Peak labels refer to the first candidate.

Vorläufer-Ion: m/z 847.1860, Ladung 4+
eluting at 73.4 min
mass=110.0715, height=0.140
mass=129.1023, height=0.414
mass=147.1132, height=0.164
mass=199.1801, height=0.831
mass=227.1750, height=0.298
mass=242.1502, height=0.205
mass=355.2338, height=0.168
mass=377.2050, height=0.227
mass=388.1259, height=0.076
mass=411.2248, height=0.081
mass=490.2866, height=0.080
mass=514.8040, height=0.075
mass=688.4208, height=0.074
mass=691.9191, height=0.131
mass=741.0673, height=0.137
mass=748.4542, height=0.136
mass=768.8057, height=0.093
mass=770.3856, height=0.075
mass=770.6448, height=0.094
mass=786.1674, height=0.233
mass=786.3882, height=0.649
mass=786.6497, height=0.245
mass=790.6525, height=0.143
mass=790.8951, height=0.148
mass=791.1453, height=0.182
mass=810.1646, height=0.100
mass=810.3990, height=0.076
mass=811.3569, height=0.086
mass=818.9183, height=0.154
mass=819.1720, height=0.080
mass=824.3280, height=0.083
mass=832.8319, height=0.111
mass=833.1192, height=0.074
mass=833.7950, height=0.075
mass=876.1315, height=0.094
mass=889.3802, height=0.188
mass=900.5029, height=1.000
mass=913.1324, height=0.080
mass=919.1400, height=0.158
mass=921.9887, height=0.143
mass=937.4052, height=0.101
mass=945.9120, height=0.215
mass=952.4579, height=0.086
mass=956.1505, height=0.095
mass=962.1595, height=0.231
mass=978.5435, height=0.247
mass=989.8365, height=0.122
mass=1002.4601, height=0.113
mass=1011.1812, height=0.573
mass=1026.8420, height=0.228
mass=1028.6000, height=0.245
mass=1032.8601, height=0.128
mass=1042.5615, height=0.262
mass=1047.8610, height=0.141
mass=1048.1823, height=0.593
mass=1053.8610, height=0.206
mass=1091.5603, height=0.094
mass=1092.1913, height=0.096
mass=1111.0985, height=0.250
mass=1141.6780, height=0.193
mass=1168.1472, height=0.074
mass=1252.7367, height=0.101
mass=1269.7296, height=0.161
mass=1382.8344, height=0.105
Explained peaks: 147.1132 = y1, 377.2050 = y3, 490.2866 = y4, 688.4208 = y6, 900.5029 = y8, 1028.6000 = y9, 514.8040 = y9++, 1141.6780 = y10, 1269.7296 = y11, 1382.8344 = y12, 691.9191 = y12++, 748.4542 = y13++, 921.9887 = y16++, 978.5435 = y17++, 1042.5615 = y18++, 1111.0985 = y19++, 741.0673 = y19+++, 833.1192 = y21+++, 876.1315 = y22+++, 919.1400 = y23+++, 962.1595 = y24+++, 1011.1812 = y25+++, 1053.8610 = y26+++, 1091.5603 = y27+++, 818.9183 = y27++++, 227.1750 = b2, 355.2338 = b3, 889.3802 = b7, 945.9120 = b15++, 1002.4601 = b16++, 129.1023 = y1-H2O, 1252.7367 = y11-NH3, 937.4052 = b15-NH3++, 199.1801 = a2, 242.1502 = int LQ, 411.2248 = int PDVV, 110.0715 = imm(H), 819.1720 = y27++++ 13C
Candidate peptides:
- ILQM(+15.99)EEEYIHQLCEDIIQLKPDVVITEK [95%]
Modified residues: oxidation on M4 | Elemental formula: C150H245N35O49S2 | Theoretical neutral mass: 3384.7197 Da | Cleavages seen: 21 of 27 | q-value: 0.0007 | Organism: Mus musculus | Measured neutral mass: 3384.715 Da | Stretches of unproven order: Y8-I9, C13-D15, P21-D22, T26-E27

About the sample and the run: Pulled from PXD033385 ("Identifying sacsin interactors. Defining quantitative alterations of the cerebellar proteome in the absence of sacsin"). The study covers Homo sapiens and Mus musculus. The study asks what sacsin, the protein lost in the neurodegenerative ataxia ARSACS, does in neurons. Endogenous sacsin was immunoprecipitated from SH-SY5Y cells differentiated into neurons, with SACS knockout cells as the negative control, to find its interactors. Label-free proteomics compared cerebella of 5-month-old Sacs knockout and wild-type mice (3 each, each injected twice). The proteins underwent trypsin digestion. Fragmented using HCD.